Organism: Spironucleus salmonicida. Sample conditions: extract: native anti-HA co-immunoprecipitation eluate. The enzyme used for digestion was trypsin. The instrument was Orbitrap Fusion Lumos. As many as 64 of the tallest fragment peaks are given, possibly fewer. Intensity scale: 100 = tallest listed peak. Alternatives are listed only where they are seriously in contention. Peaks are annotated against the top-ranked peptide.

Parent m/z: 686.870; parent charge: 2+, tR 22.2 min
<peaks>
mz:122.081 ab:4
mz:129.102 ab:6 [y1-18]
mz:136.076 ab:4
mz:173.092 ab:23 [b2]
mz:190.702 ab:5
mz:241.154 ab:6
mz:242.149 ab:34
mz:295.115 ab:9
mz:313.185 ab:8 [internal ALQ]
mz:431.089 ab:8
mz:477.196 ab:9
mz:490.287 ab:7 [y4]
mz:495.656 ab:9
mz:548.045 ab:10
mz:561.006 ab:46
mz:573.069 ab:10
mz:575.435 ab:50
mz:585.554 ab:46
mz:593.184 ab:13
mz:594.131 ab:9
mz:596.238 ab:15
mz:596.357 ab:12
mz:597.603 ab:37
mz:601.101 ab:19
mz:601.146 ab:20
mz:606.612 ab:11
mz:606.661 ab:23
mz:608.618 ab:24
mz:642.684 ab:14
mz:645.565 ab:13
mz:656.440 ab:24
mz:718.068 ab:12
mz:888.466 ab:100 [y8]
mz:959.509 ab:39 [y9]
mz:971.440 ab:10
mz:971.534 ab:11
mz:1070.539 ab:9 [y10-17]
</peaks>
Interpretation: TALQAPTAEEITK
Certainty: highly likely
Monoisotopic mass: 1371.7246 Da; Matched intensity: 27%; Backbone bonds with an ion: 4 of 12; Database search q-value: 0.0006; Observed mass: 1371.725 Da